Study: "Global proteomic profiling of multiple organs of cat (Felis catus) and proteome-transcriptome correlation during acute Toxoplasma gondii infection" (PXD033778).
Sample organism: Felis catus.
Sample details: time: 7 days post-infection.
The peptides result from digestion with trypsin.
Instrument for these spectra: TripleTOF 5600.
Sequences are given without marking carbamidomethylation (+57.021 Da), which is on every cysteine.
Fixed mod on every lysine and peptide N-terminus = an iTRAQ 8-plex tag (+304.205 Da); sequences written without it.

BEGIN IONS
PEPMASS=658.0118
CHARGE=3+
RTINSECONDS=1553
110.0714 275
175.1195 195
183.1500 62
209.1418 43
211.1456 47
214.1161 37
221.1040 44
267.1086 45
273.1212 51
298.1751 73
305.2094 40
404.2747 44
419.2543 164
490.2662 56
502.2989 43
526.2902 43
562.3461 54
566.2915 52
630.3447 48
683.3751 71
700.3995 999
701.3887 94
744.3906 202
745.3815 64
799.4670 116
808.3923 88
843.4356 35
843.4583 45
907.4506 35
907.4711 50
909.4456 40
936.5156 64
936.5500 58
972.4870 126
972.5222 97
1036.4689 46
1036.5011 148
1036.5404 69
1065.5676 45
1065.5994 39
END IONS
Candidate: NM(ox)QNVEHVPLSLDR
How sure: confident, 99%
Elemental formula: C76[13C]7H138N25[15N]O27S
Precursor mass error: -0.8 ppm
Share of listed intensity explained: 73%
Bond coverage: 9 of 13
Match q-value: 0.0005
From protein: Proteasome subunit beta (PSMB1, A0ABI7YW52)
Protein positions: 185-198
Protein's organism: Felis catus
Assignments:
110.07  imm. H
175.12  y1
183.15  internal PL-28
211.15  internal PL
267.11  internal EH
273.12  y2-17
298.18  internal PLS
419.25  b1
490.27  y4
526.29  internal PLSLD
566.29  b2
683.38  y6-17
700.40  y6
744.39  b4-64
799.47  y7
808.39  b4
843.46  b5-64
907.47  b5
936.52  y8
1036.50  b6
1065.57  y9